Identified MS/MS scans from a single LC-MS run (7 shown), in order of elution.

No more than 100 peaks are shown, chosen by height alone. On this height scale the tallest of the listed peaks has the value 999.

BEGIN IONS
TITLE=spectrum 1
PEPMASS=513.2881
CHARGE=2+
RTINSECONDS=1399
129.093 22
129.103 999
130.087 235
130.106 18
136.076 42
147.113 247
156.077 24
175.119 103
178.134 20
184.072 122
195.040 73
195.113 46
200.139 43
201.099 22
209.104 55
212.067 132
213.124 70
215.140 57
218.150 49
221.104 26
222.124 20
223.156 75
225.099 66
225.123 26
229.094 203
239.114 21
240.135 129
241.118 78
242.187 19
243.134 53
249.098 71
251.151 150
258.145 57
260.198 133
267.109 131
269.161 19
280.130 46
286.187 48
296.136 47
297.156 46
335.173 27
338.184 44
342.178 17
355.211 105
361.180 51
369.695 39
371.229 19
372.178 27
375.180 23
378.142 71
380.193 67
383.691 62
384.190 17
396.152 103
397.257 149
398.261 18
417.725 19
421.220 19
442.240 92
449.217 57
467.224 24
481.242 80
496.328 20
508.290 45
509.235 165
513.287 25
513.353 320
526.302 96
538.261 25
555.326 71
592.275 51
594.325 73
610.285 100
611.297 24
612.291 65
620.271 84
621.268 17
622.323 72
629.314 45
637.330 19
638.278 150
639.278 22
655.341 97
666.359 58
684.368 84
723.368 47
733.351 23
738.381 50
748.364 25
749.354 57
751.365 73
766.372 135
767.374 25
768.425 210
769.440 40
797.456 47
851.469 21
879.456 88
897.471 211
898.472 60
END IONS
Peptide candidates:
- KELEEHLK | 99%
Peak annotations:
ion	m/z
y1-H2O	129.103
y1-NH3	130.087
y1-H2O+i	130.106
y1	147.113
b2-H2O	240.135
b2-NH3	241.118
y2-H2O	242.187
b2	258.145
y2	260.198
b3	371.229
internal-ELE	372.178
b6-NH3^2	375.180
internal-EEH-H2O	378.142
internal-EHL	380.193
b6^2	383.691
b6^2+i	384.190
internal-EEH	396.152
y3	397.257
y3+i	398.261
y4-H2O	508.290
internal-LEEH	509.235
p^2	513.287
y4	526.302
b5-H2O	611.297
b5-NH3	612.291
b5	629.314
y5-H2O	637.330
y5	655.341
a6	738.381
b6-H2O	748.364
b6-NH3	749.354
b6	766.372
b6+i	767.374
y6	768.425
b7	879.456
y7	897.471
y7+i	898.472

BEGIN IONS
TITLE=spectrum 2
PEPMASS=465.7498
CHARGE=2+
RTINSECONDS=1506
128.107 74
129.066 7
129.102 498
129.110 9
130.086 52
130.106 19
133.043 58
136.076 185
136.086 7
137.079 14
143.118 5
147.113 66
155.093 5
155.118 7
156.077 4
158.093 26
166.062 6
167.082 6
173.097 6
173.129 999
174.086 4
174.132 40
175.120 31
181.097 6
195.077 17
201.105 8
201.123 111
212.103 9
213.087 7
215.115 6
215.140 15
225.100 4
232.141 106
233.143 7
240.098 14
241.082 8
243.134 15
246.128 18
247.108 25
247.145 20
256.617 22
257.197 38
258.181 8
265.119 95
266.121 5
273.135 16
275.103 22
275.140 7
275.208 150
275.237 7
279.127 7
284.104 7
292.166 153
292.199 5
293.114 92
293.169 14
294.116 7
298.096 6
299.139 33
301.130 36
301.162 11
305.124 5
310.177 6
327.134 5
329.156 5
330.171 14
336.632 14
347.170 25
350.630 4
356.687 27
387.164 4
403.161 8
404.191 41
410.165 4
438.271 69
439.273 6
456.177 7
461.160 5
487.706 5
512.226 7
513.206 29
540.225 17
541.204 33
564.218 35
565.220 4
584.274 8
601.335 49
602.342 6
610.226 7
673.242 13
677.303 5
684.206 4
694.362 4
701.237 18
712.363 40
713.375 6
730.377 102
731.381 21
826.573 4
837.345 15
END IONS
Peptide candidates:
- SIEYYKK | 99%
Peak annotations:
ion	m/z
y1-H2O	129.102
y1-NH3	130.086
y1-H2O+i	130.106
imm. Y	136.076
imm. Y+i	137.079
y1	147.113
a2	173.129
a2+i	174.132
b2	201.123
internal-IE-CO	215.140
internal-IE	243.134
y2-H2O	257.197
y2-NH3	258.181
internal-EY-CO	265.119
internal-EY-CO+i	266.121
internal-EY-H2O	275.103
y2	275.208
internal-YK	292.166
internal-EY	293.114
internal-YK+i	293.169
internal-EY+i	294.116
internal-YY-CO	299.139
internal-YY	327.134
y5-H2O^2	356.687
y3	438.271
y3+i	439.273
internal-EYY	456.177
internal-EYYK	584.274
y4	601.335
y4+i	602.342
y5-H2O	712.363
y5	730.377
y5+i	731.381

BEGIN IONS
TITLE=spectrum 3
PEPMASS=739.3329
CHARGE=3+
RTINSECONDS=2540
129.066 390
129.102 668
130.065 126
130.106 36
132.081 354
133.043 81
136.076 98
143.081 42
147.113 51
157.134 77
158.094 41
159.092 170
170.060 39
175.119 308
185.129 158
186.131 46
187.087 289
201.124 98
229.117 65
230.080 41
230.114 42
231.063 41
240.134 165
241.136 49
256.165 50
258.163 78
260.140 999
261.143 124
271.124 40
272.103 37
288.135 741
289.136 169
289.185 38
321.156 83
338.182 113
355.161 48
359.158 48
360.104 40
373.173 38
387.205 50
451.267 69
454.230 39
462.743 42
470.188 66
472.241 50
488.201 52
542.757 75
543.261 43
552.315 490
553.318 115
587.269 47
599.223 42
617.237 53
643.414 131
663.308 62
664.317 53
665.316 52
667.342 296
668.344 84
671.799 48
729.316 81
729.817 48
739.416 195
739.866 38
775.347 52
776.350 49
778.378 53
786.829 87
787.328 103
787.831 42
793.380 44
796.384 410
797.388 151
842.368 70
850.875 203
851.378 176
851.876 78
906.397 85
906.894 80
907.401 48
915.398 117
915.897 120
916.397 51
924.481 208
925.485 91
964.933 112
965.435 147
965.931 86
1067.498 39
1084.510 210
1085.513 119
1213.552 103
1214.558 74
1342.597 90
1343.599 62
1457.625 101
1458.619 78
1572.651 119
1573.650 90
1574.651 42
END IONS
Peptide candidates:
- TWVEKDDEEC[+57.0215]KEDTLYR | 99%
Peak annotations:
ion	m/z
imm. C(cam)	133.043
imm. Y	136.076
y1-NH3	158.094
imm. W	159.092
y1	175.119
internal-VE-CO	201.124
internal-VE	229.117
internal-DD	231.063
a2	260.140
a2+i	261.143
b2	288.135
internal-C[+57.0215]K	289.136
y2-NH3	321.156
y2	338.182
internal-EKD-H2O	355.161
internal-KDD	359.158
internal-DDE	360.104
internal-EKD	373.173
b3	387.205
y3	451.267
y7-NH3^2	454.230
y7^2	462.743
internal-VEKD	472.241
internal-EKDD	488.201
y8^2	542.757
y8^2+i	543.261
y4	552.315
y4+i	553.318
y5	667.342
y5+i	668.344
y10^2	671.799
y11^2	729.316
y11^2+i	729.817
y6-H2O	778.378
y12^2	786.829
y12^2+i	787.328
y12^2+2i	787.831
y6	796.384
y6+i	797.388
y13-NH3^2	842.368
y13^2	850.875
y13^2+i	851.378
y13^2+2i	851.876
y14-H2O^2	906.397
y14-H2O^2+i	906.894
y14-H2O^2+2i	907.401
y14^2	915.398
y14^2+i	915.897
y14^2+2i	916.397
y7	924.481
y7+i	925.485
y15^2	964.933
y15^2+i	965.435
y15^2+2i	965.931
y8	1084.510
y8+i	1085.513
y9	1213.552
y9+i	1214.558
y10	1342.597
y10+i	1343.599
y11	1457.625
y11+i	1458.619
y12	1572.651
y12+i	1573.650
y12+2i	1574.651

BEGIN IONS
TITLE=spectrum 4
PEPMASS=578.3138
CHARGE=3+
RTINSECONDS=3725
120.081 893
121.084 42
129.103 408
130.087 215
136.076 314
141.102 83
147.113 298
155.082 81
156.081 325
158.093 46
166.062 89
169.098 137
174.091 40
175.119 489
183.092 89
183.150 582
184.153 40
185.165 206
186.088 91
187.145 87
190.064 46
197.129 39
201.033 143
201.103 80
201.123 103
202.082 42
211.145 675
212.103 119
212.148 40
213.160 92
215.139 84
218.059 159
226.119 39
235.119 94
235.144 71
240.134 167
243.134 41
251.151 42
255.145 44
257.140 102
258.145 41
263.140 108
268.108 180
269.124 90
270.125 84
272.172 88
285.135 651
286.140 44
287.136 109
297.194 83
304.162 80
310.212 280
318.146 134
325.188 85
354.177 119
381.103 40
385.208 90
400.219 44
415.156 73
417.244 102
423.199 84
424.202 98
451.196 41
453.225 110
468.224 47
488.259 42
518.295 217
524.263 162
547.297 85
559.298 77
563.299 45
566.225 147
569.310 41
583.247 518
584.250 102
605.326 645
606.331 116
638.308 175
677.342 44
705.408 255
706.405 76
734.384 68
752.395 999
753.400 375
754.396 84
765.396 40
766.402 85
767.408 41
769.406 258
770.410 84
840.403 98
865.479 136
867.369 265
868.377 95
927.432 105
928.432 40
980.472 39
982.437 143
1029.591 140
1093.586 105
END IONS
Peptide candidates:
- GC[+57.0215]PLVIGGPLPHVM[+15.9949]AAK | 90%
Peak annotations:
ion	m/z
y1-H2O	129.103
y1-NH3	130.087
y1	147.113
a2	190.064
y2-NH3	201.123
b2	218.059
y7^2	385.208
y11^2	547.297
y7-CH4SO	705.408
y7-CH4SO+i	706.405
y7	769.406
y7+i	770.410
y11-CH4SO	1029.591
y11	1093.586
Probably mixed in: FHPAANNDIFSTIER [z=3] - y1 175.119, b2 285.135, y2 304.162, y3 417.244, b4 453.225, y4 518.295, b5 524.263, y5 605.326, b6 638.308, y6 752.395, y7 865.479

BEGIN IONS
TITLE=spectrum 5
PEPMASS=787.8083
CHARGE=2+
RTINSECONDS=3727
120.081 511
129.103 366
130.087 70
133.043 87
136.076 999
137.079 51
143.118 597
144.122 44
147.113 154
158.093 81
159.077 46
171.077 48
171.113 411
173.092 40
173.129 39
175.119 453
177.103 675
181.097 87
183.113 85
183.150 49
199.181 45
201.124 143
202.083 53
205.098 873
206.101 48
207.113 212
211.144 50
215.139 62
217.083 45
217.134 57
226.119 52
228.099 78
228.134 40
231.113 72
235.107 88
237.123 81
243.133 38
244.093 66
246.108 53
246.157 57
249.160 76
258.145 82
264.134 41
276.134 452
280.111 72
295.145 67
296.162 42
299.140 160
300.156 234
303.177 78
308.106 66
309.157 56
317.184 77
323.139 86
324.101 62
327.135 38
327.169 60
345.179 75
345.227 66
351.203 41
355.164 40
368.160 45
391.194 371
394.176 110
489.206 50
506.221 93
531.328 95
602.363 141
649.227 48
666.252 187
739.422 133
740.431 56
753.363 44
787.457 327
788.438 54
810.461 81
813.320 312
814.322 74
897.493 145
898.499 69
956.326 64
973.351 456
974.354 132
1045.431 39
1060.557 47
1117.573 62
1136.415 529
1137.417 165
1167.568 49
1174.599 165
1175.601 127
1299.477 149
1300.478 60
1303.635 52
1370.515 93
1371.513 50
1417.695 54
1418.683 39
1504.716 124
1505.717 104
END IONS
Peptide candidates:
- GFAYYC[+57.0215]FC[+57.0215]DSER | 99%
Peak annotations:
ion	m/z
imm. F	120.081
imm. C(cam)	133.043
imm. Y	136.076
imm. Y+i	137.079
y1-NH3	158.093
y1	175.119
a2	177.103
b2	205.098
b2+i	206.101
internal-AY-CO	207.113
internal-SE	217.083
internal-AY	235.107
b3	276.134
internal-C[+57.0215]F-CO	280.111
internal-YY-CO	299.140
internal-C[+57.0215]F	308.106
internal-YC[+57.0215]	324.101
internal-YY	327.135
y3	391.194
y4	506.221
y5-NH3	649.227
y5	666.252
y6	813.320
y6+i	814.322
y7-NH3	956.326
y7	973.351
y7+i	974.354
y8	1136.415
y8+i	1137.417
y9	1299.477
y9+i	1300.478
y10	1370.515
y10+i	1371.513

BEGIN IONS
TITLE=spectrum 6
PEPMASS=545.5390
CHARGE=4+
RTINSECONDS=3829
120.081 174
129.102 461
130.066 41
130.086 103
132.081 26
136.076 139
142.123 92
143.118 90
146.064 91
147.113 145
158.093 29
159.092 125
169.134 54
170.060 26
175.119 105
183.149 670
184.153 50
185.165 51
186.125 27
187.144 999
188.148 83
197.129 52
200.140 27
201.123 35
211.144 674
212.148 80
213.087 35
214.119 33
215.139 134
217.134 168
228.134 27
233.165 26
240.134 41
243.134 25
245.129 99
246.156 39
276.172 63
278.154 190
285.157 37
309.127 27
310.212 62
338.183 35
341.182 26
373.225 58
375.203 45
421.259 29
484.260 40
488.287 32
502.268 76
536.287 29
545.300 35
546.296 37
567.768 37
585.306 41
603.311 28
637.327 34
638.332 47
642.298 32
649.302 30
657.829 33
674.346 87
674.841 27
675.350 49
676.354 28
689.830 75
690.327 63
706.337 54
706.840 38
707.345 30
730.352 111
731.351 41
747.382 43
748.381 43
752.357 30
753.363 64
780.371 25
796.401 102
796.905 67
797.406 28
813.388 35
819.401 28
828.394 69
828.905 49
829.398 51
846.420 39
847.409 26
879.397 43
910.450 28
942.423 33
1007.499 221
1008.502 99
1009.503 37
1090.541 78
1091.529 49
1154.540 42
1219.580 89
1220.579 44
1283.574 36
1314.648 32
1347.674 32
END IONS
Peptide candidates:
- TLPLVPFKEM[+15.9949]PYTRPDMK | 99%
Peak annotations:
ion	m/z
imm. F	120.081
y1-H2O	129.102
y1-NH3	130.086
imm. Y	136.076
y1	147.113
a2	187.144
a2+i	188.148
b2-H2O	197.129
b2	215.139
y2	278.154
internal-PLV	310.212
internal-PFK	373.225
internal-PFKE	502.268
y10^2	642.298
internal-PFKEM[+15.9949]	649.302
y11-CH4SO^2	674.346
y11^2	706.337
y11^2+i	706.840
y11^2+2i	707.345
y6-NH3	730.352
y6-NH3+i	731.351
y6	747.382
y13-CH4SO^2	796.401
y13-CH4SO^2+i	796.905
y13-CH4SO^2+2i	797.406
y13-H2O^2	819.401
y13^2	828.394
y7	910.450
y8	1007.499
y8+i	1008.502
y8+2i	1009.503
y9-CH4SO	1090.541
y9	1154.540
y10-CH4SO	1219.580
y10-CH4SO+i	1220.579
y10	1283.574
y11-CH4SO	1347.674

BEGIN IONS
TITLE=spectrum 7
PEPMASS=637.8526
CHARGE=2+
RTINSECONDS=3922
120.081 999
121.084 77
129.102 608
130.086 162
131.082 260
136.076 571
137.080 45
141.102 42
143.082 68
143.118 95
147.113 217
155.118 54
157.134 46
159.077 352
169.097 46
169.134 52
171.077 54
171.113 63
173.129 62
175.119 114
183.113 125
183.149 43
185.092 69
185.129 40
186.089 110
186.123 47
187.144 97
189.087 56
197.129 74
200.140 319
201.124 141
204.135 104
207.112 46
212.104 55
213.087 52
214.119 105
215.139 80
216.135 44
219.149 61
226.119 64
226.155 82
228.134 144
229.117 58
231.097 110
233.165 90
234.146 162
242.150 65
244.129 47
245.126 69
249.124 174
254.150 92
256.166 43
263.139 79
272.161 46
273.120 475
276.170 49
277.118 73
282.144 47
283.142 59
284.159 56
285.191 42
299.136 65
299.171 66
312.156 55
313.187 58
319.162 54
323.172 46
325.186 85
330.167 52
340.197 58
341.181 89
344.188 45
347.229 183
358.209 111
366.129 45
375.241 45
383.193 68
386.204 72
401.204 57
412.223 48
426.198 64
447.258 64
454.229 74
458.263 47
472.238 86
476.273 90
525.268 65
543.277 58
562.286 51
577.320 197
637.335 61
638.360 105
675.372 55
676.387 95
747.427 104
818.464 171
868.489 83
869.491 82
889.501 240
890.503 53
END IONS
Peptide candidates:
- SANIAAAVTELSK | 99%
Peak annotations:
ion	m/z
y1-H2O	129.102
y1-NH3	130.086
a2	131.082
y1	147.113
b2	159.077
internal-AAA	214.119
y2-H2O	216.135
y2	234.146
internal-AAV	242.150
a3	245.126
internal-AVT-H2O	254.150
internal-IAA	256.166
internal-AVT	272.161
b3	273.120
internal-ANI	299.171
internal-VTE-H2O	312.156
internal-AAAV	313.187
internal-VTE	330.167
y3	347.229
a4	358.209
b4	386.204
internal-AVTE	401.204
y4-H2O	458.263
y4	476.273
y5	577.320
y6	676.387
y7	747.427
y8	818.464
y9	889.501
y9+i	890.503

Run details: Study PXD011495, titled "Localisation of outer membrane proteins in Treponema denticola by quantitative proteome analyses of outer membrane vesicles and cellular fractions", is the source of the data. Sample species: Treponema denticola ATCC 35405. Protein digestion was performed with trypsin. Acquired on Q Exactive with HCD.